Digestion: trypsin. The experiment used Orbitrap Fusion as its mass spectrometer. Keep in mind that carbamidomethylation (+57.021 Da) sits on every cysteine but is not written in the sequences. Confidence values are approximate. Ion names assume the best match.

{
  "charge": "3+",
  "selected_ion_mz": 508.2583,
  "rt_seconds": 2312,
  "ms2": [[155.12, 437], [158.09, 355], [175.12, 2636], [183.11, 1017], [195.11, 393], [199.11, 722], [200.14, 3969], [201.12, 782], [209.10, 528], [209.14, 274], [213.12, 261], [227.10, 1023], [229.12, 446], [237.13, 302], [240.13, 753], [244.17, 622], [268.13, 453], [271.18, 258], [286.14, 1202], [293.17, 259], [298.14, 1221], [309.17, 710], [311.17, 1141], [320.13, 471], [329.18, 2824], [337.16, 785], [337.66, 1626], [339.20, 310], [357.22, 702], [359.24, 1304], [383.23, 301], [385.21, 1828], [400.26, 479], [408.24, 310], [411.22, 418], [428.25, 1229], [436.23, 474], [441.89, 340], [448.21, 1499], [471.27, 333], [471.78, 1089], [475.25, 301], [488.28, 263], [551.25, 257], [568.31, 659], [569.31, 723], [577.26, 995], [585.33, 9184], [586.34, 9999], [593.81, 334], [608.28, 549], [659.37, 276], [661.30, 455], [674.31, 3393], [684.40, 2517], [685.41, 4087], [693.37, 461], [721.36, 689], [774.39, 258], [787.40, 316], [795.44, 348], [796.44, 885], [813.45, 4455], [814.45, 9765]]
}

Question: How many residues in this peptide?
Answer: 15 residues in total.

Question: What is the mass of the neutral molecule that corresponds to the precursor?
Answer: First m/z − 1.00728, then × 3: 1521.753 Da.

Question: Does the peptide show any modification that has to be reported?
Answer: The answer is no.

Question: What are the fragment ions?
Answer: {"175.12": "y1", "448.21": "y4", "577.26": "y5", "674.31": "y6", "337.66": "y6 2+", "593.81": "y11 2+", "441.89": "y12 3+", "337.16": "b4", "436.23": "b5", "551.25": "b6", "608.28": "b7", "721.36": "b8", "158.09": "y1-NH3", "309.17": "a4", "408.24": "a5", "693.37": "a8"}

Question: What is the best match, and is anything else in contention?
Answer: GAAHVDGLKPEGTDR (0.99)
Likely co-fragmented peptide: AKEVPEAIR, charge 2, m/z 506.79; its peaks: b2 200.14, b3 329.18, y3 359.24, b4 428.25, y4 488.28, y5 585.33, y6 684.40, y7 813.45